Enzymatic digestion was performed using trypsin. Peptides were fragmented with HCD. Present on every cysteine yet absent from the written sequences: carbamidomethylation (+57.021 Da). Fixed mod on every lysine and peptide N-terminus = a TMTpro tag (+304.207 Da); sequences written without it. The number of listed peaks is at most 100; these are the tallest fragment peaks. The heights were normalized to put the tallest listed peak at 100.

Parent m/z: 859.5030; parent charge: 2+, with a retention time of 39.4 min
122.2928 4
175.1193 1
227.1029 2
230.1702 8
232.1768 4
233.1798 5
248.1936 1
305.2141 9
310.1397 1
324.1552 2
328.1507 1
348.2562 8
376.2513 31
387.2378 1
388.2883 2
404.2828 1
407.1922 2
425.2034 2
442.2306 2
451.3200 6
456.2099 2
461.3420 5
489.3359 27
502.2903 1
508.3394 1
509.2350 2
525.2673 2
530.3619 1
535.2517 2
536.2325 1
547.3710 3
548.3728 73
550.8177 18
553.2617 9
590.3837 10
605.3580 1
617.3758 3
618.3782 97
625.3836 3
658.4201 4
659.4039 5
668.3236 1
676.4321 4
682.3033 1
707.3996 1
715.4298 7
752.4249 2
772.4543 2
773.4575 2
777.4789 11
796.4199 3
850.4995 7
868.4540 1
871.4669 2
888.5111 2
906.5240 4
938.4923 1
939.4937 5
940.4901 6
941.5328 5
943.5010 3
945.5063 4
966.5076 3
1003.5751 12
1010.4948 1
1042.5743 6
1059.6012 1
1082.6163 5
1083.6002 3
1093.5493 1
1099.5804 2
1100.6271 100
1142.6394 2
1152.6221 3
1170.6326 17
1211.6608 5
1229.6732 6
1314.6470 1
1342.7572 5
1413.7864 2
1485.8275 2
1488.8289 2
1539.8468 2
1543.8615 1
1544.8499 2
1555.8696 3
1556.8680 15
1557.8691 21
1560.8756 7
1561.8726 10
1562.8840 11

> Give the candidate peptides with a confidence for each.
ALEPPETQPK
P(correct): 0.99
Not ruled out: none in contention

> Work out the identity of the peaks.
227.1029 [internal EP]; 305.2141 [cleaved tag]; 310.1397 [internal PET-H2O]; 324.1552 [internal EPP]; 328.1507 [internal PET]; 348.2562 [a(1)]; 376.2513 [b(1)]; 425.2034 [internal PPET]; 451.3200 [y(1)]; 456.2099 [internal PETQ]; 461.3420 [a(2)]; 489.3359 [b(2)]; 502.2903 [y(6)++]; 530.3619 [y(2)-H2O]; 548.3728 [y(2)]; 550.8177 [y(7)++]; 553.2617 [internal PPETQ]; 590.3837 [a(3)]; 618.3782 [b(3)]; 658.4201 [y(3)-H2O]; 659.4039 [y(3)-NH3]; 676.4321 [y(3)]; 715.4298 [b(4)]; 777.4789 [y(4)]; 850.4995 [precursor-H2O++]; 888.5111 [y(5)-H2O]; 906.5240 [y(5)]; 941.5328 [b(6)]; 1003.5751 [y(6)]; 1042.5743 [b(7)]; 1082.6163 [y(7)-H2O]; 1083.6002 [y(7)-NH3]; 1100.6271 [y(7)]; 1142.6394 [a(8)]; 1152.6221 [b(8)-H2O]; 1170.6326 [b(8)]; 1211.6608 [y(8)-H2O]; 1229.6732 [y(8)]; 1342.7572 [y(9)]

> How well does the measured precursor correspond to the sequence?
The error is +0.4 ppm relative to the theoretical m/z of 859.5026.